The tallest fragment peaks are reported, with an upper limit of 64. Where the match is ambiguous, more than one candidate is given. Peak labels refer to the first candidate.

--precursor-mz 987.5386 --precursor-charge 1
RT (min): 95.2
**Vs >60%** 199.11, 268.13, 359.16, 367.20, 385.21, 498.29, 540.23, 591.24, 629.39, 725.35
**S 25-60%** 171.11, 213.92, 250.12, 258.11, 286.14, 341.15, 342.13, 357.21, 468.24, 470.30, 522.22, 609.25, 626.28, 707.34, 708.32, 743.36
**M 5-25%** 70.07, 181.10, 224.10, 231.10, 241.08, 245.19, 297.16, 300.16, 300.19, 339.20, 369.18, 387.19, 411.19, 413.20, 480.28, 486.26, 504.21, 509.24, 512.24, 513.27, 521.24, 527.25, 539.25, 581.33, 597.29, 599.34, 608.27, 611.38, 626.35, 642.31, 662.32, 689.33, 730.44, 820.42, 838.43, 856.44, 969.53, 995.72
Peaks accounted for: 245.19 is y2, 629.39 is y6, 730.44 is y7, 258.11 is b2, 359.16 is b3, 743.36 is b7, 856.44 is b8, 611.38 is y6-H2O, 539.25 is b5-H2O, 540.23 is b5-NH3, 626.28 is b6-H2O, 725.35 is b7-H2O, 838.43 is b8-H2O, 969.53 is precursor-H2O, 268.13 is int PTS-H2O, 286.14 is int PTS, 300.16 is int TPT, 300.19 is int SVL, 385.21 is int PTSV, 387.19 is int TPTS, 498.29 is int PTSVL, 70.07 is imm P
Assignment: QETPTSVLL, probability 98%
Molecular formula: C43H74N10O16
Calculated mass: 986.5284 Da
Precursor mass error: +2.9 ppm
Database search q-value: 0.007
Protein's organism: Homo sapiens
Stretches of unproven order: Q1-E2, P4-V7

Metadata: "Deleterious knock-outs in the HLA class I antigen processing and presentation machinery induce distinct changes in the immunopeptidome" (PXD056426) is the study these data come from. This sample is of Homo sapiens origin. Sample conditions: strain: HAP1; material: cultured cells; extract: HLA class I immunopeptides (W6/32 immunoprecipitation). The analysis was done without digesting the sample with a protease. The fragmentation method was HCD, and the measurements were made on Q Exactive HF.